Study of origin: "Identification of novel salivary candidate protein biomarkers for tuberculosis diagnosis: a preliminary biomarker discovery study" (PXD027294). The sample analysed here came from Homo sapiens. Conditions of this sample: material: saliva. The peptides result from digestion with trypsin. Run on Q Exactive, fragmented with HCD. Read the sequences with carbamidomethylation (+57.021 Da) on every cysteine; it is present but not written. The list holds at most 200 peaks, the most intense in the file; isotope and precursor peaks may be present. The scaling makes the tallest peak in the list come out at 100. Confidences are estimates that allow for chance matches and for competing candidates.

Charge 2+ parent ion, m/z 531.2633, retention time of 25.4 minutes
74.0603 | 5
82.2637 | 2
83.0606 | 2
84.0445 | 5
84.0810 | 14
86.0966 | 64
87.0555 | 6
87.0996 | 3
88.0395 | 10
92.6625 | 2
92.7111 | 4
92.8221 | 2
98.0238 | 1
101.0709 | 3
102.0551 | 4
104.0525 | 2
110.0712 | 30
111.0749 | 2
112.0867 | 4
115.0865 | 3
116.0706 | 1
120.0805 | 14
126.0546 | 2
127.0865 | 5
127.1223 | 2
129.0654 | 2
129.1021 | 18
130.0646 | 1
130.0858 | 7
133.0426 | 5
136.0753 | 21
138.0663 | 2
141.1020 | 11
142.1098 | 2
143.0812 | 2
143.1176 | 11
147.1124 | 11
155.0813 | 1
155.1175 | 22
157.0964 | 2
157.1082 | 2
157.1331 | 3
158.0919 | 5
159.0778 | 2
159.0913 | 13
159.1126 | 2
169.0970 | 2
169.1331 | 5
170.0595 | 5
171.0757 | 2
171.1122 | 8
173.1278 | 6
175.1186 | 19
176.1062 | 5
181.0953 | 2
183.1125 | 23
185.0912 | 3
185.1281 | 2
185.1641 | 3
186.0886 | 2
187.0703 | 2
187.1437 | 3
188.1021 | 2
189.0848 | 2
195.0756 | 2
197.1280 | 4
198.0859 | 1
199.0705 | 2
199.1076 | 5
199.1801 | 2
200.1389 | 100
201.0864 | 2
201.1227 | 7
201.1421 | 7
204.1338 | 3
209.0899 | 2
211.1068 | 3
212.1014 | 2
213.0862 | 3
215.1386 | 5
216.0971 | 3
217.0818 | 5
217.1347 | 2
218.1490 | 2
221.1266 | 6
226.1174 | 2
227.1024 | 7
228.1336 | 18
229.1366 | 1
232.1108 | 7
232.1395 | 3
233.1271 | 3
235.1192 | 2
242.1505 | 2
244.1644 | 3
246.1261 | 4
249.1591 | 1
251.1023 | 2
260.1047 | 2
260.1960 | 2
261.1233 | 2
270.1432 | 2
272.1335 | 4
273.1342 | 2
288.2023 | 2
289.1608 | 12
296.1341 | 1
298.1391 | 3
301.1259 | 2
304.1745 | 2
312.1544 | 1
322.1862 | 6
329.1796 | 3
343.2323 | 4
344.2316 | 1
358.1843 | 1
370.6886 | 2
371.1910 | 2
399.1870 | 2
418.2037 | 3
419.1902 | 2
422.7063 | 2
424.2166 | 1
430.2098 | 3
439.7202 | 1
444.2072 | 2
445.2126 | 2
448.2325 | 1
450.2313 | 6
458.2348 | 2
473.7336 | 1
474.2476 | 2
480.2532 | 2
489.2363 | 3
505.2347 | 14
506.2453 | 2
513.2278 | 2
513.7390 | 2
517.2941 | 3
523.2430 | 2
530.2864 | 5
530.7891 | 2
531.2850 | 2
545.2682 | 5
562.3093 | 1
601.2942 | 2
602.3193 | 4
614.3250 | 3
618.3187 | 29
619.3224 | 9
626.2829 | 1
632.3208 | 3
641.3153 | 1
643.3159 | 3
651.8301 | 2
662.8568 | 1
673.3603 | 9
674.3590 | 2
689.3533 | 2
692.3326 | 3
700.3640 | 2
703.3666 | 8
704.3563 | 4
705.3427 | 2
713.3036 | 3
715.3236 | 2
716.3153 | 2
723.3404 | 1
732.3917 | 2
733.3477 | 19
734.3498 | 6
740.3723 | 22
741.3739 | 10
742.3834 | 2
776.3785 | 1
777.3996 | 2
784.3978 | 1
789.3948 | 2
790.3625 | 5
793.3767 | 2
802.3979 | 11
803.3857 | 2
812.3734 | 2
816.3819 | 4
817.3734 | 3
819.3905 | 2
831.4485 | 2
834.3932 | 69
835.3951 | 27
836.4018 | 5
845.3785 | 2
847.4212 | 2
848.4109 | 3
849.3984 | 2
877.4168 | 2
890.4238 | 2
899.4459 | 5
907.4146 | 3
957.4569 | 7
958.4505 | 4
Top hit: NITDLSENR (99%)
PTMs: none | Chemical formula: C42H72N14O18 | Calculated mass: 1060.5149 Da | Matched intensity: 47% | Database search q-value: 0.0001 | Protein match: Interleukin-1 receptor antagonist protein (IL1RN, P18510) | Measured neutral mass: 1060.512 Da | Peptide ends: one end was not made by the enzyme | Order not shown by the fragments: N1-I2
Peak labels: y(1) at 175.1186; y(2) at 289.1608; y(3) at 418.2037; y(4) at 505.2347; y(5) at 618.3187; y(6) at 733.3477; y(7) at 834.3932; b(2) at 228.1336; b(3) at 329.1796; b(4) at 444.2072; y(1)-H2O at 157.1082; y(1)-NH3 at 158.0919; y(2)-NH3 at 272.1335; y(5)-NH3 at 601.2942; y(6)-NH3 at 716.3153; y(7)-H2O at 816.3819; y(7)-NH3 at 817.3734; b(2)-NH3 at 211.1068; b(3)-NH3 at 312.1544; a(1) at 87.0555; a(2) at 200.1389; int. LS-CO at 173.1278; int. LS-H2O at 183.1125; int. IT-CO at 187.1437; int. TD-CO at 189.0848; int. IT-H2O at 197.1280; int. TD-H2O at 199.0705; int. LS at 201.1227; int. IT at 215.1386; int. TD at 217.0818; imm T at 74.0603; imm E-H2O at 84.0445; imm L/I at 86.0966; imm D at 88.0395; imm E at 102.0551; imm R-NH3 at 112.0867; imm L/I 13C at 87.0996; a(2) 13C at 201.1421; b(2) 13C at 229.1366; y(2)-NH3 13C at 273.1342; y(5) 13C at 619.3224; y(6) 13C at 734.3498; y(7) 13C at 835.3951; y(7) 13C2 at 836.4018